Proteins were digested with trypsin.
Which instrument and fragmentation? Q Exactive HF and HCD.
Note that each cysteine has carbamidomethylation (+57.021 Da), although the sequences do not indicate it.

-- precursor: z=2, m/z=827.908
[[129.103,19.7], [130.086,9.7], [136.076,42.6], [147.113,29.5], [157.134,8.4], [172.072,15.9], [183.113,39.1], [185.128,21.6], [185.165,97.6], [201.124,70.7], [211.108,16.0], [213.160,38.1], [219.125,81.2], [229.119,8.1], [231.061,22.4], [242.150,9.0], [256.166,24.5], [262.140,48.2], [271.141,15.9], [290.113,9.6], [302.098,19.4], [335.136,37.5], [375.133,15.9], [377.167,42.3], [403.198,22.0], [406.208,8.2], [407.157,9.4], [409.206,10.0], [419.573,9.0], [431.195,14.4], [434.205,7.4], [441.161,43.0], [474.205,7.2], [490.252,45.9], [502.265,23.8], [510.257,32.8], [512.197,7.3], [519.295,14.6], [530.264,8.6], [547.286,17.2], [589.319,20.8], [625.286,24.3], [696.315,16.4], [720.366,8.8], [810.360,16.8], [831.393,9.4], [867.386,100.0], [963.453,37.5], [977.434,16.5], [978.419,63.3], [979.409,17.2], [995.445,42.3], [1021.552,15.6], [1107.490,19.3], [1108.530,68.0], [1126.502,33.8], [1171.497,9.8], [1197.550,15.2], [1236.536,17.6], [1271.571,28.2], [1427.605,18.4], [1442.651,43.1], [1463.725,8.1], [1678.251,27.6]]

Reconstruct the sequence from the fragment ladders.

The precursor sits at m/z 827.908 with charge 2+, so the neutral mass is 1653.801 Da.

y ladder, read from the C-terminal end, beginning with water plus a proton (19.018):
y1 147.113: +128.095 = K
y2 262.140: +115.027 = D
y3 409.206: +147.066 = F
y4 510.257: +101.051 = T
y5 625.286: +115.029 = D
y6 696.315: +71.029 = A
y7 810.360: +114.045 = N
y8 867.386: +57.026 = G
y9 995.445: +128.059 = Q
y10 1108.530: +113.085 = L/I
y? 1442.651: +334.121 = a gap, not read here
What is left from the last y ion to MH+: 212.16 = a gap that fits L/I + V (order open)

The b ladder begins at 1.007 (a proton) and is read from the N-terminus:
b2 213.160: +212.153 = a gap that fits L/I + V (order open)
b? 547.286: +334.126 = a gap, not read here

Reading, N- to C-terminus: (212.153 Da)(334.126 Da)LQGNADTFDK (unresolved stretches are given as masses). L = Leu or Ile.

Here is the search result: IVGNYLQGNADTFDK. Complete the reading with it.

Gap 212.153 -> IV (212.152)
Gap 334.126 -> GNY (334.128)
Whole peptide: calculated 1653.800 Da, measured 1653.801.

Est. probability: 0.99
Marked peaks: y(8)+ at 867.386; a(2)+ at 185.165; y(10)+ at 1108.530; y(9)-NH3+ at 978.419; y(2)+ at 262.140; y(13)+ at 1442.651; imm(Y) at 136.076; y(9)+ at 995.445; b(2)+ at 213.160; internal-GNY at 335.136; y(4)+ at 510.257; y(1)+ at 147.113; y(11)+ at 1271.571; y(5)+ at 625.286; y(1)-H2O+ at 129.103; b(5)+ at 547.286; y(7)+ at 810.360; y(9)-H2O+ at 977.434; y(6)+ at 696.315; internal-GN at 172.072; internal-VGN at 271.141; a(5)+ at 519.295; y(3)+ at 409.206; y(1)-NH3+ at 130.086; internal-LQ at 242.150; b(5)-NH3+ at 530.264; internal-VGNY at 434.205
Probably mixed in: EVDDAYDQMVIDDK [z=2] - b(2)+ at 229.119; y(3)+ at 377.167; y(4)+ at 490.252; y(5)+ at 589.319; y(6)+ at 720.366; y(8)+ at 963.453; y(10)+ at 1197.550; y(12)+ at 1427.605